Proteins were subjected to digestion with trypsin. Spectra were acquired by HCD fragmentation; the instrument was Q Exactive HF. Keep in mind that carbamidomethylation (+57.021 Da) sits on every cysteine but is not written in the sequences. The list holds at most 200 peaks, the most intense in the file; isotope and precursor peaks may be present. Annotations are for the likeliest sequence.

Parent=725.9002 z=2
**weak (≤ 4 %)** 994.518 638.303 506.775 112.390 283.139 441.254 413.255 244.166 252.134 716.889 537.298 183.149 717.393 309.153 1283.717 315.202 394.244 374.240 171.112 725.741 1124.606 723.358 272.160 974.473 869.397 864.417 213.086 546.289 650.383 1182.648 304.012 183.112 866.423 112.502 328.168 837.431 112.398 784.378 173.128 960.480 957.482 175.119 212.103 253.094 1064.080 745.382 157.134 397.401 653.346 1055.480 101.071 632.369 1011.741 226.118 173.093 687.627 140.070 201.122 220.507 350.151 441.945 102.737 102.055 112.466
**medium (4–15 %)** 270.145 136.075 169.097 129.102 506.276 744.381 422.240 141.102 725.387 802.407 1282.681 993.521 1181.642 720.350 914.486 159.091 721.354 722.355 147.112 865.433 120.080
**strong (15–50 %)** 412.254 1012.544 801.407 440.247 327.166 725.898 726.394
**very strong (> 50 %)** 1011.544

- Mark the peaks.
  129.10 y1-H2O
141.10 a2
147.11 y1
169.10 b2
171.11 internal GL
173.09 internal AT
252.13 b3-H2O
270.15 b3
272.16 internal TGL
309.15 b4-H2O
327.17 b4
328.17 b4 isotope
374.24 y3
412.25 a5
413.26 a5 isotope
422.24 b5-H2O
440.25 b5
441.25 b5 isotope
506.28 y10++
506.78 y10++ isotope
537.30 b6
546.29 y5
632.37 b7-H2O
650.38 b7
716.89 precursor-H2O++
717.39 precursor-H2O++ isotope
725.90 precursor++
726.39 precursor++ isotope
744.38 y7
745.38 y7 isotope
784.38 y8-NH3
801.41 y8
802.41 y8 isotope
914.49 y9
993.52 y10-H2O
994.52 y10-H2O isotope
1011.54 y10
1012.54 y10 isotope
1124.61 y11
1181.64 y12
1182.65 y12 isotope
1282.68 y13

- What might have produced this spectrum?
  PATGLPIGPTGDNLK
Confidence: 99%